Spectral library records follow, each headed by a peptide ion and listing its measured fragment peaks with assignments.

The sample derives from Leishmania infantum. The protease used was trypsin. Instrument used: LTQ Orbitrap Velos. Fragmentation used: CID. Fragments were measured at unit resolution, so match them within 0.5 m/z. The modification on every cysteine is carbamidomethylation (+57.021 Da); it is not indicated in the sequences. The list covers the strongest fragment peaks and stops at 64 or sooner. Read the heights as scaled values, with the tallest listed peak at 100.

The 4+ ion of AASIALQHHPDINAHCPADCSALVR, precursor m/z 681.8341
-----
'454.18': 10
'471.17': 19
'494.99': 32 [y(9)++]
'526.50': 11
'532.45': 12
'570.48': 22
'571.13': 10
'574.04': 10
'575.04': 24
'576.15': 10
'579.70': 29
'580.38': 43
'581.64': 6
'589.63': 18
'599.38': 15
'600.13': 11
'602.82': 11
'603.73': 6
'618.16': 7
'623.32': 8
'624.97': 17
'629.79': 22
'633.18': 11
'636.05': 20
'642.21': 21
'645.21': 6 [y(17)+++]
'646.49': 39
'647.17': 48
'655.45': 11 [b(7)+]
'660.14': 14
'663.47': 11
'664.37': 39
'665.20': 18
'668.98': 8
'670.11': 7
'672.67': 64
'673.46': 25
'674.16': 34 [b(19)+++]
'698.19': 7
'705.50': 12 [y(6)+]
'720.73': 6
'728.01': 13
'771.34': 35 [y(20)+++]
'772.22': 12
'775.27': 15
'789.30': 37 [b(15)++]
'790.14': 16
'792.65': 13 [y(14)++ or b(8)+]
'795.18': 100
'796.09': 18
'798.10': 9
'820.60': 12
'821.61': 6
'832.88': 28
'855.87': 9
'861.84': 94 [y(23)+++]
'862.64': 28
'869.30': 26
'870.14': 8
'898.70': 20 [y(16)++]
'899.68': 7
'988.61': 41 [y(9)+]
'989.63': 23 [y(9)+ isotope]
'990.68': 6
-----
Probability correct: 99%